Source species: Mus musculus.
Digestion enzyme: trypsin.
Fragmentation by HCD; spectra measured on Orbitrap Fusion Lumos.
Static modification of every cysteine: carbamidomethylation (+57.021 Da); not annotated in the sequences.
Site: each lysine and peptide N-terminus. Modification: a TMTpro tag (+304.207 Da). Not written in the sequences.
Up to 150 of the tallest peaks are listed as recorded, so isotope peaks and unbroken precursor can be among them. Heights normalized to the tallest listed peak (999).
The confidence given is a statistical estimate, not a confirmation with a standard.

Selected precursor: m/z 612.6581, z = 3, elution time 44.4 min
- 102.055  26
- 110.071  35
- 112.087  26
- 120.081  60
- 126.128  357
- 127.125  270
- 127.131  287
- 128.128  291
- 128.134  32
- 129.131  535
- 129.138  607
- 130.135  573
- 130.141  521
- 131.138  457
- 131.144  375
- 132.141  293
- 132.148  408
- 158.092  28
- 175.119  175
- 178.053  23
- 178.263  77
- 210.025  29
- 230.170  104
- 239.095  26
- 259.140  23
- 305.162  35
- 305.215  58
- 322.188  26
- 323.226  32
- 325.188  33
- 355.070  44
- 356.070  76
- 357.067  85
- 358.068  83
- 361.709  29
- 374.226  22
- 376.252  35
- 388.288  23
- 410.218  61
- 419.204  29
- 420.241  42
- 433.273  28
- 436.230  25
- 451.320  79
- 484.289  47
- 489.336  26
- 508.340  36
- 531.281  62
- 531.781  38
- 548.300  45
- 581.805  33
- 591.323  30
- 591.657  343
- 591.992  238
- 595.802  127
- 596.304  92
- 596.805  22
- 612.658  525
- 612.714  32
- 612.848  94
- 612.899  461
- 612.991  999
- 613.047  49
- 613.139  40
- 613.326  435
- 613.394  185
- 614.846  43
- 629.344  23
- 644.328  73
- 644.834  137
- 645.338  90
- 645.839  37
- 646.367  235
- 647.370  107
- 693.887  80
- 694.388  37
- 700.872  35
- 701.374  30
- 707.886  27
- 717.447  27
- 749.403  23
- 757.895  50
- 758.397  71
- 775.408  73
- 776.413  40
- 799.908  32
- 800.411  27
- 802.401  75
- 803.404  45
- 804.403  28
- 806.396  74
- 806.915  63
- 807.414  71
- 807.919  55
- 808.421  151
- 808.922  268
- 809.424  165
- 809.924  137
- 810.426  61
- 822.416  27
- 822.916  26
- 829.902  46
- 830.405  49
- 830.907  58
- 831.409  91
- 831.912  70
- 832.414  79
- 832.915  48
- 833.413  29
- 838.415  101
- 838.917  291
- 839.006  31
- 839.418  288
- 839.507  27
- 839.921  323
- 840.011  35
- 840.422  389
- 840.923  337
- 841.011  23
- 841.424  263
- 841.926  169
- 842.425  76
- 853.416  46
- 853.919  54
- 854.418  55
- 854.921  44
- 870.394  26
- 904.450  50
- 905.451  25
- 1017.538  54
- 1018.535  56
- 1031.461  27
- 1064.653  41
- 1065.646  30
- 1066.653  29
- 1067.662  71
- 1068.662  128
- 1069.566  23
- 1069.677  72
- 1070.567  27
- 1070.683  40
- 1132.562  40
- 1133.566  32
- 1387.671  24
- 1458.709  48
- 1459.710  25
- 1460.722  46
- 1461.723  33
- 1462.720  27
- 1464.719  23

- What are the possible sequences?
  QDRDLEEPINFR, probability 0.99

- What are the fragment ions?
  102.055,Imm-E
112.087,Imm-R-NH3
120.081,Imm-F
126.128,reporter
127.125,reporter
127.131,reporter
128.128,reporter
128.134,reporter
129.131,reporter
129.138,reporter
130.135,reporter
130.141,reporter
131.138,reporter
131.144,reporter
132.141,reporter
132.148,reporter
158.092,y1-NH3
175.119,y1
305.162,y2-NH3
305.215,cleaved tag
322.188,y2
325.188,int(PIN)
410.218,b4^2+
419.204,y3-NH3
433.273,b1
436.230,y3
531.281,b6^2+
531.781,b6^2+ iso1
548.300,b2
595.802,b7^2+
596.304,b7^2+ iso1
596.805,b7^2+ iso2
612.658,prec^3+
629.344,y5-NH3
644.328,b8^2+
644.834,y10^2+
645.338,y10^2+ iso1
645.839,y10^2+ iso2
646.367,y5
647.370,y5 iso1
700.872,b9^2+
701.374,b9^2+ iso1
757.895,b10^2+
758.397,b10^2+ iso1
775.408,y6
776.413,y6 iso1
802.401,b4-NH3
803.404,b4-NH3 iso1
804.403,b4-NH3 iso2
822.416,b11-H2O^2+
822.916,b11-H2O^2+ iso1
904.450,y7
905.451,y7 iso1
1017.538,y8
1018.535,y8 iso1
1132.562,y9
1133.566,y9 iso1